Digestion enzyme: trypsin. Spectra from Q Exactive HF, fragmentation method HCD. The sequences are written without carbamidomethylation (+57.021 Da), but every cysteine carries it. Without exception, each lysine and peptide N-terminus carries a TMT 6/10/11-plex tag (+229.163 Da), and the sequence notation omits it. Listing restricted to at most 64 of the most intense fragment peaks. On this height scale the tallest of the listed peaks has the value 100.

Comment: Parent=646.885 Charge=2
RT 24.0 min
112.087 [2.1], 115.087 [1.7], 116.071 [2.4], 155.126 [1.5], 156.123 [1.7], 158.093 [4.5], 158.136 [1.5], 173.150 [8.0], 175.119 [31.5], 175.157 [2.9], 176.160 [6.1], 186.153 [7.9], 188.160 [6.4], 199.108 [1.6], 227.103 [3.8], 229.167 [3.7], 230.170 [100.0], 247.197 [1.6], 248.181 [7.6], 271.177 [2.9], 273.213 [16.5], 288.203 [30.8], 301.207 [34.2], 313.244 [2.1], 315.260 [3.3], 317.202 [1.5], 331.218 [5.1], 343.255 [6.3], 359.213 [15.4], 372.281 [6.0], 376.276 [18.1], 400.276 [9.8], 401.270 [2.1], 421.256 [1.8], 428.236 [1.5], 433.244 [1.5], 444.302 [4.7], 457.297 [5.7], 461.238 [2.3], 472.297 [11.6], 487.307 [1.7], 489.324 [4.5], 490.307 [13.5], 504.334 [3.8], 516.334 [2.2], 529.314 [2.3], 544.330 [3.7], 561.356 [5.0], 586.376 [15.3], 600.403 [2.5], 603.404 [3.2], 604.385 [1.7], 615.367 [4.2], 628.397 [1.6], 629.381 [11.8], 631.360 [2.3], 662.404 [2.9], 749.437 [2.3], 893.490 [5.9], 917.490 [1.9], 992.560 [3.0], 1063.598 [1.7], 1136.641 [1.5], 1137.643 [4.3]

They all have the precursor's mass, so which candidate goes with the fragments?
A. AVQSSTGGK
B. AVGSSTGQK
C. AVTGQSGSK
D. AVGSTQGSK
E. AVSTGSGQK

B, namely AVGSSTGQK. b and y ions with a match: 7 for A, 13 for B, 6 for C, 9 for D and 9 for E.

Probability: 99%
Identified fragments:
* 230.170 = intact tag
* 301.207 = b(1)
* 376.276 = y(1)
* 273.213 = a(1)
* 400.276 = b(2)
* 372.281 = a(2)
* 893.490 = y(7)
* 457.297 = b(3)
* 561.356 = y(3)
* 504.334 = y(2)
* 544.330 = b(4)
* 992.560 = y(8)
* 662.404 = y(4)
* 749.437 = y(5)
* 631.360 = b(5)
* 516.334 = a(4)
* 917.490 = b(8)
* 487.307 = y(2)-NH3